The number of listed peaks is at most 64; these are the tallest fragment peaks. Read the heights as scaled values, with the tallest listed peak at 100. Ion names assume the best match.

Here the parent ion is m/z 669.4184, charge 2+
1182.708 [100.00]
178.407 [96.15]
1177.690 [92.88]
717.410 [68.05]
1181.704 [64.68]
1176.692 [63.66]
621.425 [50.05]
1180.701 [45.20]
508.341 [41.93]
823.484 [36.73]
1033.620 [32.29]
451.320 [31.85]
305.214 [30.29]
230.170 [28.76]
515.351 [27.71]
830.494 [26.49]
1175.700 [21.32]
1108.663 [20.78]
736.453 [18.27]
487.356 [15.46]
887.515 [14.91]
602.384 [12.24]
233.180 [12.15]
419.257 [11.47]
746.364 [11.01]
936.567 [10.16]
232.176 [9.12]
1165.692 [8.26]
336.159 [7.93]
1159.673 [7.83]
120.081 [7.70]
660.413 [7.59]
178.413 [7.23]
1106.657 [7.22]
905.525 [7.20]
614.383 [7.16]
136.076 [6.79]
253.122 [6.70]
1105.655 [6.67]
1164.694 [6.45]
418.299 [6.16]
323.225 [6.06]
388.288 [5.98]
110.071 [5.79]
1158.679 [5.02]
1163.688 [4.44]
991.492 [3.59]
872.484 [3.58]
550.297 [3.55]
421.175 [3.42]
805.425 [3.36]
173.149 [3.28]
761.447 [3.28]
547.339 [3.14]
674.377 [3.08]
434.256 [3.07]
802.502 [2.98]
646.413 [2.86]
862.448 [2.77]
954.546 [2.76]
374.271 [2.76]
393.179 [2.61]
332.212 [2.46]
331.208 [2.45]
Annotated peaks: y1+ +K(tmtpro) (451.320) | y2+ +G (508.341) | y3+ +L (621.425) | y4+ +D (736.453) | y5+ +S (823.484) | y6+ +L (936.567) | b2+ +(tmtpro)-PL (515.351) | b3+ +S (602.384) | b4+ +D (717.410) | b5+ +L (830.494) | b6+ +G (887.515) | a1+ (374.271) | a2+ (487.356) | a5+ (802.502) | prec-H2O++ (660.413) | cleaved tag (305.214)
Suggested sequence: (tmtpro)-PLSDLGK(tmtpro)
Probability correct: 99%
Precursor mass error: +0.8 ppm | Share of listed intensity explained: 34% | Bonds covered: 6 of 6 | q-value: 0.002 | From protein: Histone acetyltransferase KAT8 (KAT8, Q9H7Z6) | Location: 352-358 | Taxon: Homo sapiens

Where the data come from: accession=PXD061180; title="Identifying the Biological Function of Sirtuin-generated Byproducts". The sample was taken from Homo sapiens. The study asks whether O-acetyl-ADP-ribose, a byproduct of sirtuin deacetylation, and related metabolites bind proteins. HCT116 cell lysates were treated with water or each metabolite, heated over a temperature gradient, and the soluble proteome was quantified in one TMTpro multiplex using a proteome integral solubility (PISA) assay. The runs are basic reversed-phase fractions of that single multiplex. Sample details: strain: HCT116; material: cell lysate; extract: soluble fraction after 48-58 °C heat gradient; multiplexed treatments: water control, O-acetyl-ADP-ribose, ADP-ribose, nicotinamide, NAD, AMP (1 mM each). Proteins were subjected to digestion with trypsin. Instrument used: Orbitrap Fusion Lumos. Fragmentation used: HCD.